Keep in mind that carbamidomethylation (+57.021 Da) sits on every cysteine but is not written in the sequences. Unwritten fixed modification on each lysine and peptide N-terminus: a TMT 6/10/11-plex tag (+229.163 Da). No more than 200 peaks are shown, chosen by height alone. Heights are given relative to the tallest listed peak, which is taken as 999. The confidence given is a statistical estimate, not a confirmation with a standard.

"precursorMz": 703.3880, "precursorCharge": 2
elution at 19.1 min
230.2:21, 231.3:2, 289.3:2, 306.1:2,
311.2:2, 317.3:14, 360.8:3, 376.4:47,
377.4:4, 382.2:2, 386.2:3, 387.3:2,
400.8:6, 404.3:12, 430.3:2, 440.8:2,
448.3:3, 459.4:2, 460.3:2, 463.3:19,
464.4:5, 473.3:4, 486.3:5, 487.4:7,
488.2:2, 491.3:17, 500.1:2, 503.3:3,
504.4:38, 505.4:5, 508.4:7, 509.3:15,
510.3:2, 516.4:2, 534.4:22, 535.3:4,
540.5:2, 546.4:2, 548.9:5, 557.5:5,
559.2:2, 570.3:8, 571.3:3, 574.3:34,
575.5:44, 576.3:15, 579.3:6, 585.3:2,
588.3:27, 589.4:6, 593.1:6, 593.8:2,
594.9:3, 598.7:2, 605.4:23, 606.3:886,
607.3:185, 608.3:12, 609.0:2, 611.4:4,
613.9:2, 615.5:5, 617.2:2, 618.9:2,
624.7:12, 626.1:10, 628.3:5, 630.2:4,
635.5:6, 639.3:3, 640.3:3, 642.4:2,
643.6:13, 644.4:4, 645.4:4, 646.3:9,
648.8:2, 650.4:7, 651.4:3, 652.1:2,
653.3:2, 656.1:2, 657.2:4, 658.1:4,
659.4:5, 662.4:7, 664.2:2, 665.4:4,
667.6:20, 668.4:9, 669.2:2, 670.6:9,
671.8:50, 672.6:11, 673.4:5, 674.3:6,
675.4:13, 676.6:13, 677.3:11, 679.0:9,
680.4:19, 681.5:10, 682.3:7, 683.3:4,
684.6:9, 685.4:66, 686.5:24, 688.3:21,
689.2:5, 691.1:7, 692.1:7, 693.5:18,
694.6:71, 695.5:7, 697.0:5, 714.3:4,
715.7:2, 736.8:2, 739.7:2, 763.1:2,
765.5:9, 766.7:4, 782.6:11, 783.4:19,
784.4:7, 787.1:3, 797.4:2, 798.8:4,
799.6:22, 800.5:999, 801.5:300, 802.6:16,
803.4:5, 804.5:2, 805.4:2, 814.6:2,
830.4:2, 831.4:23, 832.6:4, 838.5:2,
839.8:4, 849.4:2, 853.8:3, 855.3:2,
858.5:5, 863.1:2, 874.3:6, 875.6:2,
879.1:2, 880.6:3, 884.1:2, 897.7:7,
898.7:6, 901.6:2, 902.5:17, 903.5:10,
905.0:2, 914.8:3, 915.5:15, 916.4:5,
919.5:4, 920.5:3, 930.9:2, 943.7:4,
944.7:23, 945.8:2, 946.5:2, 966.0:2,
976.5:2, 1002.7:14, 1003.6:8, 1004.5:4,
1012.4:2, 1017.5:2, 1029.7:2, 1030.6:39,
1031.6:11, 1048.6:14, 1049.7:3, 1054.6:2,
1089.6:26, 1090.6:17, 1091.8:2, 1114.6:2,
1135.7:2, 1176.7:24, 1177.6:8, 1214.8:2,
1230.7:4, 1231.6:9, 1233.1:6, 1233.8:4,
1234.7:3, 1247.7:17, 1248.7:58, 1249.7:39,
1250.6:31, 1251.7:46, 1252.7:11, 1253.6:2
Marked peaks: y2+ +QK = 504.4 | y3+ +A = 575.5 | y5+ +PQ = 800.5 | y8+ +SSD = 1089.6 | b4+ = 606.3 | b6+ +PQ = 831.4 | b8+ +AQ = 1030.6 | b4-H2O+ = 588.3 | b5-H2O+ = 685.4 | p-H2O++ = 694.6 | y2+ 13C = 505.4 | y3+ 13C = 576.3 | b4-H2O+ 13C = 589.4 | b4+ 13C = 607.3 | y5+ 13C = 801.5 | b6+ 13C = 832.6 | b8+ 13C = 1031.6 | y8+ 13C = 1090.6
Best match: SSSDPQAQK
Conf.: 0.99
Formula: C53[13C]8H102N14[15N]2O21
Monoisotopic mass: 1404.7615 Da
Matched intensity: 67%
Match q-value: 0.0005
Source protein: Heat shock 70 kDa protein 14 (HSPA14, Q0VDF9)
Location: 74-82
Taxon: Homo sapiens
Observed mass: 1404.761 Da

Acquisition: Organism: Homo sapiens. The sample: material: GFP-trap pulldown from cultured cells; treatment: GFP-trap pull-down; method: TMT 10plex, high-pH fractionated, SPS-MS3, Proteome Discoverer result file. Enzymatic digestion was performed using trypsin. The experiment used CID for fragmentation. Fragments were measured at unit resolution, so match them within 0.5 m/z.